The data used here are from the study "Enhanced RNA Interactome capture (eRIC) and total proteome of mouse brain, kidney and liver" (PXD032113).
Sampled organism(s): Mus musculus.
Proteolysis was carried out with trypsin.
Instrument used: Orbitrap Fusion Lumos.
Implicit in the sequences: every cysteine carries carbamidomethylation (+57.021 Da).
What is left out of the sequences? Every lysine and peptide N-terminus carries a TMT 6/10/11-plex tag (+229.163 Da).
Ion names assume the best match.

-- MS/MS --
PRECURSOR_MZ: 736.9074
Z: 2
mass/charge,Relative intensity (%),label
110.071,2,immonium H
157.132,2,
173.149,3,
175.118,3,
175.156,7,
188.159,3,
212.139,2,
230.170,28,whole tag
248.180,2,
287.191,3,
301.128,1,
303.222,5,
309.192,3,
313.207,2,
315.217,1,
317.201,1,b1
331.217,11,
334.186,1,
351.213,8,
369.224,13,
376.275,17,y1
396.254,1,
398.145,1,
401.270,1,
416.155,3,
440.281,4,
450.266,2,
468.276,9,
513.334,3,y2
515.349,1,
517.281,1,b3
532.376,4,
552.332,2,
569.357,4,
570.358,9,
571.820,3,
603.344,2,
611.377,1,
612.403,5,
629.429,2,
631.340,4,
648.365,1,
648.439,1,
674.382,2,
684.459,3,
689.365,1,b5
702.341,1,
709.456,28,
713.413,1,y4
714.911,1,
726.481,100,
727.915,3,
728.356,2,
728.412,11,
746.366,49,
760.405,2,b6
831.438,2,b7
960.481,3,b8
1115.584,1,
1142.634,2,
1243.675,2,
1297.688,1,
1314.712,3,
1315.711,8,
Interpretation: SEATAAAEHK
Est. probability: 90%
Other possibilities: none in contention
Modifications: only the fixed ones
Chemical formula: C57[13C]8H107N15[15N]2O21
Calculated monoisotopic mass: 1471.8037 Da
Precursor error: -2.3 ppm
Bonds covered: 7 of 9
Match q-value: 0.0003
Protein's organism: Mus musculus
Measured neutral mass: 1471.800 Da
Residues the ladder does not order: E2-A3, T4-A5